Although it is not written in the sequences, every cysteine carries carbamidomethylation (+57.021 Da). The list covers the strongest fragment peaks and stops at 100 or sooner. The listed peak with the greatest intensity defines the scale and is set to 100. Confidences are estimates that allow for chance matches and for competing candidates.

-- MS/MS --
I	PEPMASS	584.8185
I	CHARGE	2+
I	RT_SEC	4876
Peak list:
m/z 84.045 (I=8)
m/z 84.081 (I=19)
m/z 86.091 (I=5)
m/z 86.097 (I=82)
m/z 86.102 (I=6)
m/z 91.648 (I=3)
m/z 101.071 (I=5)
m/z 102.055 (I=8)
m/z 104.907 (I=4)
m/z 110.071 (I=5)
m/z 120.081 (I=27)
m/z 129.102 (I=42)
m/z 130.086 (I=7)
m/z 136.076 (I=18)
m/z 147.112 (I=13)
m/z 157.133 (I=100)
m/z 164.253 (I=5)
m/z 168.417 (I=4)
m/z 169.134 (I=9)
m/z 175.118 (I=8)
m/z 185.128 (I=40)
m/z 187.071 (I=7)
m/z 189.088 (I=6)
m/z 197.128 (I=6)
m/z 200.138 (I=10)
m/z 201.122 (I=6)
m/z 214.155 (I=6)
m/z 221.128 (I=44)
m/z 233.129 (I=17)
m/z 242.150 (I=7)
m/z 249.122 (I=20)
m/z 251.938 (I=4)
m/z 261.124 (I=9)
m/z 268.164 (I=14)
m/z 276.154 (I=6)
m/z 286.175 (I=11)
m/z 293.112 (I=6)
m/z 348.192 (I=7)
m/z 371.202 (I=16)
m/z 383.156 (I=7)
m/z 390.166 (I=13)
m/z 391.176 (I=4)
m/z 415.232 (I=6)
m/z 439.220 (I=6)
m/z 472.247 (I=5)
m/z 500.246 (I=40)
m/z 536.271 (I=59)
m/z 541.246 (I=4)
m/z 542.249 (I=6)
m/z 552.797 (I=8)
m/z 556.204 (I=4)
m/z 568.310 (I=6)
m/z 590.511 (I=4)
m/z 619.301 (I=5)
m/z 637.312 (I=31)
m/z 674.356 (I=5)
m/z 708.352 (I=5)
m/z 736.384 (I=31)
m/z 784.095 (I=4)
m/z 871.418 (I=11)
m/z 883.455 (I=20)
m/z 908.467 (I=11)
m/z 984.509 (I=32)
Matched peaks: 147.112 = y1+ | 276.154 = y2+ | 439.220 = y3+ | 536.271 = y4+ | 637.312 = y5+ | 736.384 = y6+ | 883.455 = y7+ | 984.509 = y8+ | 185.128 = b2+ | 286.175 = b3+ | 129.102 = y1-H2O+ | 130.086 = y1-NH3+ | 619.301 = y5-H2O+ | 268.164 = b3-H2O+ | 415.232 = b4-H2O+ | 157.133 = a2+ | 201.122 = int VT | 221.128 = int TF-CO | 233.129 = int PY-CO | 249.122 = int TF | 261.124 = int PY | 293.112 = int YE | 348.192 = int TFV | 390.166 = int PYE | 84.045 = immonium E-H2O | 84.081 = immonium K-NH3 | 86.097 = immonium L/I | 102.055 = immonium E | 120.081 = immonium F | 136.076 = immonium Y
Top hit: AITFVTPYEK
Estimated confidence: 99%
Mods: none
Calculated monoisotopic mass: 1167.6176 Da
Bonds covered: 8 of 9
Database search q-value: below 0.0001
Protein's organism: Bacillus atrophaeus
Neutral mass: 1167.622 Da
Residues the ladder does not order: A1-I2

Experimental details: The sample was taken from Bacillus atrophaeus ATCC 9372. Experimental condition: strain: ATCC 9372; material: spores; extract: SDS-PAGE single band, trypsin digest. Digestion of the proteins employed trypsin. The instrument was Q Exactive HF.